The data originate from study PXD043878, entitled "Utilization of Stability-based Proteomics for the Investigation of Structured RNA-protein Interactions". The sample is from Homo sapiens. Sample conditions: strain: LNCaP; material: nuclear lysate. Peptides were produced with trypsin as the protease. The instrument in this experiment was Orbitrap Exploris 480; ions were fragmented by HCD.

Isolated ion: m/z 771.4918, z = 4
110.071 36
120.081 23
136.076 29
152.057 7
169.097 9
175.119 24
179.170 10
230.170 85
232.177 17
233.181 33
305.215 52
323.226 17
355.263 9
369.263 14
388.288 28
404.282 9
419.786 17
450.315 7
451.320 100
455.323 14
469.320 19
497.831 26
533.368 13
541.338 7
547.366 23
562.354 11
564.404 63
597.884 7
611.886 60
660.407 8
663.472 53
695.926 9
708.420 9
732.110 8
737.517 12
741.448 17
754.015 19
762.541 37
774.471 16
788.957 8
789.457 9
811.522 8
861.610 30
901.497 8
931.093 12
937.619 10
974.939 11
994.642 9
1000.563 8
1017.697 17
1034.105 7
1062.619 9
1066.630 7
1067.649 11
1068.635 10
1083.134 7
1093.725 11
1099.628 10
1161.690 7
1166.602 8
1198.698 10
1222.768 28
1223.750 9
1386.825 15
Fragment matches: 451.32 = y1, 564.40 = y2, 663.47 = y3, 762.54 = y4, 861.61 = y5, 1017.70 = y7, 754.02 = y9^2, 811.52 = y10^2, 931.09 = y13^2, 737.52 = b1, 369.26 = b1^2, 419.79 = b2^2, 469.32 = b3^2, 497.83 = b4^2, 1093.73 = b5, 547.37 = b5^2, 1222.77 = b6, 611.89 = b6^2, 660.41 = b7^2, 695.93 = b8^2, 788.96 = b10^2, 708.42 = b13^3, 741.45 = b14^3, 774.47 = b15^3, 169.10 = internal PA, 305.22 = cleaved tag, 789.46 = b10^2 M+1
ID: [TMTpro]-K[TMTpro]TVGVEPAADGK[TMTpro]GVVVVIK[TMTpro]
Confidence in the match: 0.99
Theoretical neutral mass: 3081.9272 Da | Precursor error: +3.5 ppm | Cleavages seen: 17 of 18 | Protein: Large ribosomal subunit protein eL28 (RPL28, P46779) | Residues: 47-65 | Measured neutral mass: 3081.938 Da | Order taken from the database: G11-K12